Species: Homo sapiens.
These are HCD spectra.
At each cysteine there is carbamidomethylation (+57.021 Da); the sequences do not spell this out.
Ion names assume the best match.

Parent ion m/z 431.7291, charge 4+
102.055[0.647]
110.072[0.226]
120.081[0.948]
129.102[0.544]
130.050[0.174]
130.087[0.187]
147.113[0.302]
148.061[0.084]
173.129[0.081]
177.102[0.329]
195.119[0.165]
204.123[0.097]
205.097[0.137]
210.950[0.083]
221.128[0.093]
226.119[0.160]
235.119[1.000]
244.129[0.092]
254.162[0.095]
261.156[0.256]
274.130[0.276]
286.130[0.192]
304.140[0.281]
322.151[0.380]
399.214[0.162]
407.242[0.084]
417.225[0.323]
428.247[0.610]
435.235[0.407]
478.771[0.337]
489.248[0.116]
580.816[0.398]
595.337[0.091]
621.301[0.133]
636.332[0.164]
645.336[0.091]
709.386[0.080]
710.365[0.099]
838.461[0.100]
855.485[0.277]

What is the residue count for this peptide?
15 residues in total.

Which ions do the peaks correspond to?
y1+: 147.113
y2+: 261.156
y4+: 489.248
y7+: 855.485
y7++: 428.247
y8++: 478.771
y10++: 580.816
y11++: 645.336
b2+: 235.119
b3+: 322.151
b4+: 435.235
b6+: 621.301
y1-H2O+: 129.102
y1-NH3+: 130.087
y2-NH3+: 244.129
y7-NH3+: 838.461
y11-H2O++: 636.332
b3-H2O+: 304.140
b4-H2O+: 417.225
a4+: 407.242
internal GF-CO: 177.102
internal GF: 205.097
internal PR: 254.162
internal PRLPM: 595.337
internal PRLPMN: 709.386
imm(E): 102.055
imm(H): 110.072
imm(F): 120.081

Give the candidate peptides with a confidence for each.
HPSIEGFTPRLPMNK
Confidence in the match: very high
Alternatives: -

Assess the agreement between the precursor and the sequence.
The m/z should be 431.7292 in theory, so the error is -0.2 ppm.

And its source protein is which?
Carbamoyl-phosphate synthase [ammonia], mitochondrial (CPS1, P31327), residues 817 to 831.

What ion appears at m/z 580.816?
The signal at m/z 580.816 is annotated y10++: the last 10 residues (GFTPRLPMNK), charge 2+.